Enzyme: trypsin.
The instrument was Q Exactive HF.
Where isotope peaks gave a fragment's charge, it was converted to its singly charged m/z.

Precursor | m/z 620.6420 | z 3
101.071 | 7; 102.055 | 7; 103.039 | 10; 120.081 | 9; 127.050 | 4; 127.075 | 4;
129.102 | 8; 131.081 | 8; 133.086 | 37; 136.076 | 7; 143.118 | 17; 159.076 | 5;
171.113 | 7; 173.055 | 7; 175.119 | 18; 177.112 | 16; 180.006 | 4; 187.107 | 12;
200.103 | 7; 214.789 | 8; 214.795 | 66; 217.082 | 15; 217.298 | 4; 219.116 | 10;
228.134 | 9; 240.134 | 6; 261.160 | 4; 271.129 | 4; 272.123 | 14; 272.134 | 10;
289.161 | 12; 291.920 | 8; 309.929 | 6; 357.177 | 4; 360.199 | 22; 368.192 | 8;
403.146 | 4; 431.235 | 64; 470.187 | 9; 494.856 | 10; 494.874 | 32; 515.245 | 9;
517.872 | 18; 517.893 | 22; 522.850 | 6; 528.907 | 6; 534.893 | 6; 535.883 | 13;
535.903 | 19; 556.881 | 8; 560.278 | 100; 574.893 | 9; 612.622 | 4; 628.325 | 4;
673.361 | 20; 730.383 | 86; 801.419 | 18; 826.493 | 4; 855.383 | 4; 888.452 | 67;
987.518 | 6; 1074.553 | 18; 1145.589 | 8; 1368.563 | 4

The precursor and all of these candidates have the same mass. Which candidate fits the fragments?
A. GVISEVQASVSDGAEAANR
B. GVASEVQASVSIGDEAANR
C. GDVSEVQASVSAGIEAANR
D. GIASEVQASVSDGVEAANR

Select C (GDVSEVQASVSAGIEAANR). A count of matched b and y ions gives 5 for A, 6 for B, 14 for C and 6 for D.

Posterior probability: 99%
Fragment ions:
101.07 Q immonium
102.06 E immonium
131.08 internal-AS-CO
143.12 internal-GI-CO
159.08 internal-AS
171.11 internal-GI
173.06 b2
175.12 y1
187.11 internal-VS
200.10 internal-QA
217.08 internal-SE
228.13 internal-VQ
272.12 b3
272.13 y2-NH3
289.16 y2
357.18 internal-EVQ
360.20 y3
431.24 y4
470.19 b5-H2O
560.28 y5
628.33 y13-H2O(2+)
673.36 y6
730.38 y7
801.42 y8
855.38 b9-H2O
888.45 y9
987.52 y10
1074.55 y11
1145.59 y12